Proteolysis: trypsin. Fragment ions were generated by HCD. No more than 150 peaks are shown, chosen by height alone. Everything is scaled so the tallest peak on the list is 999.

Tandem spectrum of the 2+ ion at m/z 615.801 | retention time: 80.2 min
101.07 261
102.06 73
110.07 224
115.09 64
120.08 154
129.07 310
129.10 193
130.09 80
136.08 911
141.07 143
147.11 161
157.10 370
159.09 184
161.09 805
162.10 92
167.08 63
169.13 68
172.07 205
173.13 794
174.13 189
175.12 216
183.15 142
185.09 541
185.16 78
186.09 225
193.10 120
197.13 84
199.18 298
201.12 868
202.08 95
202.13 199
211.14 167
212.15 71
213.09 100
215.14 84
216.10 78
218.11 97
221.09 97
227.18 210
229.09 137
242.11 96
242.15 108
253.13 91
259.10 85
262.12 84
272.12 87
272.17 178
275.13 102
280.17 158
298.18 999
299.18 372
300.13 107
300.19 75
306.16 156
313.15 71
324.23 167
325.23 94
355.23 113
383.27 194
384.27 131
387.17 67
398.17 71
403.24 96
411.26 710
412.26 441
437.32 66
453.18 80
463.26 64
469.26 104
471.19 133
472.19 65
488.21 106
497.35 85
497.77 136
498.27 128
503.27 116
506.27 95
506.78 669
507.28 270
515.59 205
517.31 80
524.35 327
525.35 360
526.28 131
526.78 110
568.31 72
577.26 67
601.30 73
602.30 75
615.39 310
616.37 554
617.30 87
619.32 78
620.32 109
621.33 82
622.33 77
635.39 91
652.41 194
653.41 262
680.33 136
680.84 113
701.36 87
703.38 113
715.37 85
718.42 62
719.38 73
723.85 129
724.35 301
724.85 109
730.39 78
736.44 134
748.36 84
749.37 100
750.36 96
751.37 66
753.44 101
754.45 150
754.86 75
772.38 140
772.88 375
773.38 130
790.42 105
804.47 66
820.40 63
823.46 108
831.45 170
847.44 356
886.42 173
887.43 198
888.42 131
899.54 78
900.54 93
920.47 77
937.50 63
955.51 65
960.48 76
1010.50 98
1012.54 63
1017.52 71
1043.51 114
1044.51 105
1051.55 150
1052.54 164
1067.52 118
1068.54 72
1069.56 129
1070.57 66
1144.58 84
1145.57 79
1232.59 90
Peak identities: 136.08 [imm(Y)], 847.44 [y7], 101.07 [imm(Q)], 175.12 [y1], 159.09 [imm(W)], 193.10 [a2], 1067.52 [y9], 703.38 [y5], 790.42 [y6], 1010.50 [y8], 221.09 [b2], 517.31 [y4]
Proposed sequence: YGYGSWTQIR
Conf.: 0.90
Modified residues: none; Formula: C57H79N15O16; Monoisotopic mass: 1229.5829 Da; Matched intensity: 10%; Bond coverage: 7 of 9; Precursor neutral mass: 1229.587 Da